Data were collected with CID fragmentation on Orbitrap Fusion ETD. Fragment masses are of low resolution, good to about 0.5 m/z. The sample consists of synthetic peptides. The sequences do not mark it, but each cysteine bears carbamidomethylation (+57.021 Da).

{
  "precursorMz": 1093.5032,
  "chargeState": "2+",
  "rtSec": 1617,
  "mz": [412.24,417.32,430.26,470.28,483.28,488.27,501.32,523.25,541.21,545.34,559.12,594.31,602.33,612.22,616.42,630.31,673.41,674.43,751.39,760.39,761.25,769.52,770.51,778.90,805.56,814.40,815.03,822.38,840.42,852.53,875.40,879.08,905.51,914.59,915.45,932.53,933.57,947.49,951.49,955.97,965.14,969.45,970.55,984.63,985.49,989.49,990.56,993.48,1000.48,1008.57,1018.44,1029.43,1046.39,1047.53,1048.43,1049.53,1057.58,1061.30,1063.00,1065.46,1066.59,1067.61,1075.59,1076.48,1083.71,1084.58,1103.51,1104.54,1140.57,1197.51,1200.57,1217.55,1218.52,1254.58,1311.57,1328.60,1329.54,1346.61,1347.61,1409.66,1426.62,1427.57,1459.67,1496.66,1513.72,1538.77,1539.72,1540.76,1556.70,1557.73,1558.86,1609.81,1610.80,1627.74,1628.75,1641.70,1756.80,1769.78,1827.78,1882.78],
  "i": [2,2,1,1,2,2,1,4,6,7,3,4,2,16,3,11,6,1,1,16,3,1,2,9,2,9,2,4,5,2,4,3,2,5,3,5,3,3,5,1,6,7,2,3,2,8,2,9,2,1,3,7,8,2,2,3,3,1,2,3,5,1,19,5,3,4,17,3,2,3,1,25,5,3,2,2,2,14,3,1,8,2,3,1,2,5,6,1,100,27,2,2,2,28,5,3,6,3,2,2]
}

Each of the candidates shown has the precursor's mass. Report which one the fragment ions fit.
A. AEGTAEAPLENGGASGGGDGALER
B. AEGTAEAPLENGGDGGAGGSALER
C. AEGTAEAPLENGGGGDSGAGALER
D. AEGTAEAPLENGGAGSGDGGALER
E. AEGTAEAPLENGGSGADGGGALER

AEGTAEAPLENGGGGDSGAGALER, choice C. b and y ions that find a matching peak: 33 for A, 33 for B, 41 for C, 34 for D and 34 for E.

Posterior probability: 0.99
Assignments: 412.24 b5-H2O+ | 417.32 y3+ | 488.27 y4+ | 541.21 b6-H2O+ | 545.34 y5+ | 559.12 b6+ | 612.22 b7-H2O+ | 616.42 y6+ | 630.31 b7+ | 673.41 y7+ | 674.43 y7+ isotope | 760.39 y8+ | 761.25 y8+ isotope | 778.90 y17++ | 814.40 y18++ | 822.38 b9-H2O+ | 840.42 b9+ | 875.40 y9+ | 879.08 y19++ | 932.53 y10+ | 933.57 y10+ isotope | 951.49 b10-H2O+ | 965.14 y21++ | 969.45 b10+ | 970.55 b10+ isotope | 989.49 y11+ | 990.56 y11+ isotope | 993.48 y22++ | 1029.43 y12-NH3+ | 1046.39 y12+ | 1047.53 y12+ isotope | 1065.46 b11-H2O+ | 1066.59 b11-NH3+ | 1067.61 b11-NH3+ isotope | 1084.58 precursor-H2O++ | 1103.51 y13+ | 1104.54 y13+ isotope | 1140.57 b12+ | 1197.51 b13+ | 1217.55 y14+ | 1218.52 y14+ isotope | 1254.58 b14+ | 1311.57 b15+ | 1328.60 y15-H2O+ | 1346.61 y15+ | 1347.61 y15+ isotope | 1426.62 b16+ | 1427.57 b16+ isotope | 1459.67 y16+ | 1513.72 b17+ | 1538.77 y17-H2O+ | 1539.72 y17-NH3+ | 1540.76 y17-NH3+ isotope | 1556.70 y17+ | 1557.73 y17+ isotope | 1609.81 y18-H2O+ | 1610.80 y18-NH3+ | 1627.74 y18+ | 1628.75 y18+ isotope | 1641.70 b19+ | 1756.80 y19+ | 1769.78 b21+